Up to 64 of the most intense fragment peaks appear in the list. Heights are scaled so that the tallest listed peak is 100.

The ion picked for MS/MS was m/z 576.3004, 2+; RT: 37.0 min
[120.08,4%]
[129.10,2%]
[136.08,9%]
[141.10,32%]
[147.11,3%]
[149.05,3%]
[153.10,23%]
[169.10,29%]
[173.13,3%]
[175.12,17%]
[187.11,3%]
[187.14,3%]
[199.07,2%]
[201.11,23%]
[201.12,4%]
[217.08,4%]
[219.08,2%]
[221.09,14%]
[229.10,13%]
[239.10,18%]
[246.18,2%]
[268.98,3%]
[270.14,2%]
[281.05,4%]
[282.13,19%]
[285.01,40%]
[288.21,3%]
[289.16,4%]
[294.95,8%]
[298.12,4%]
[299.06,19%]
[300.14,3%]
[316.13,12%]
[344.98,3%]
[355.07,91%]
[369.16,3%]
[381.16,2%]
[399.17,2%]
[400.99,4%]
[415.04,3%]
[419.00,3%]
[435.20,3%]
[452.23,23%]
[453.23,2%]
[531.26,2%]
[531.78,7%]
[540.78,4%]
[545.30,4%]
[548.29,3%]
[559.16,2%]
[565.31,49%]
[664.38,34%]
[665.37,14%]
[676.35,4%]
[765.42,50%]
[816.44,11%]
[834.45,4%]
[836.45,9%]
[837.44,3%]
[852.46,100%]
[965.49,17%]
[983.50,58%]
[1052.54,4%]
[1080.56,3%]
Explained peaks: 175.12 y1 +R; 289.16 y2 +N; 452.23 y3 +Y; 565.31 y4 +L; 664.38 y5 +V; 765.42 y6 +T; 852.46 y7 +S; 983.50 y8 +M; 1080.56 y9 +P; 540.78 y9^2; 169.10 b2 +AP; 300.14 b3 +M; 435.20 y3-17; 548.29 y4-17; 834.45 y7-18; 965.49 y8-18; 531.78 y9-18^2; 282.13 b3-18; 369.16 b4-18; 141.10 a2; 173.13 TV-28 internal; 201.11 PM-28 internal; 201.12 TV internal; 219.08 MS internal; 229.10 PM internal; 298.12 PMS-18 internal; 316.13 PMS internal; 136.08 Y immonium
Hits:
1) APMSTVLYNR (0.99)
PTMs: none | Monoisotopic mass: 1150.5805 Da | Intensity explained: 62% | Backbone bonds with an ion: 9 of 9 | Protein: NudC domain-containing protein 1 (NUDCD1, Q96RS6) | Protein positions: 524-533 | Taxon: Homo sapiens

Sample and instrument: Sample from Homo sapiens. Ion dissociation was performed by HCD.